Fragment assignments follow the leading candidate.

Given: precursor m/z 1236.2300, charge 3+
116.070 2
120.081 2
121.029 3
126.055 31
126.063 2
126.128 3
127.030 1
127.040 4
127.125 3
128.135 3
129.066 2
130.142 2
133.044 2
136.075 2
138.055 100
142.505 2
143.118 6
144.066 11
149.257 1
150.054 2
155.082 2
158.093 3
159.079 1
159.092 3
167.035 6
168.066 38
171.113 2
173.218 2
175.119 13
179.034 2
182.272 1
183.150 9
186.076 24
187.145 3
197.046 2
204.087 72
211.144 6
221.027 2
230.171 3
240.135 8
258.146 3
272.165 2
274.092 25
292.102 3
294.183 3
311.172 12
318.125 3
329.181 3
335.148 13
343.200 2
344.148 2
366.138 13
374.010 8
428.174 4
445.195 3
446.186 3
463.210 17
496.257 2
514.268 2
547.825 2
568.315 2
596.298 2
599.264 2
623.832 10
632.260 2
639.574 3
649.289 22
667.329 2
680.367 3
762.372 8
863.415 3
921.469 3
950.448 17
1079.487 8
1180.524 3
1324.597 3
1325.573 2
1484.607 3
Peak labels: 175.119 y1; 335.148 y2; 463.210 y3; 649.289 y4; 762.372 y5; 863.415 y6; 950.448 y7; 1079.487 y8; 1180.524 y9; 1324.597 y11; 1484.607 y12; 171.113 b2; 258.146 b3; 329.181 b4; 158.093 y1-NH3; 318.125 y2-NH3; 445.195 y3-H2O; 446.186 y3-NH3; 632.260 y4-NH3; 240.135 b3-H2O; 311.172 b4-H2O; 596.298 b7-NH3; 667.329 b8-NH3; 143.118 a2; 120.081 imm. F; 133.044 imm. C(cam); 136.075 imm. Y; 159.092 imm. W
Proposed peptides:
1. AVSALGNAYFGSGSGPITLDDVEC[Carbamidomethyl]SGTESTLWQC[Carbamidomethyl]R with an M+1 precursor | tentative
2. AVSALGN[Deamidated]AYFGSGSGPITLDDVEC[Carbamidomethyl]SGTESTLWQC[Carbamidomethyl]R | speculative
Deamidation and a 13C precursor both add about 1 Da.

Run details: The sample was taken from Homo sapiens. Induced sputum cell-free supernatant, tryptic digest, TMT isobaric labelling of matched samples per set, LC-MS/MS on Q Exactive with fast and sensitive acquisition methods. Sample conditions: material: induced sputum supernatant. For digestion, trypsin was used. The method of fragmentation was HCD.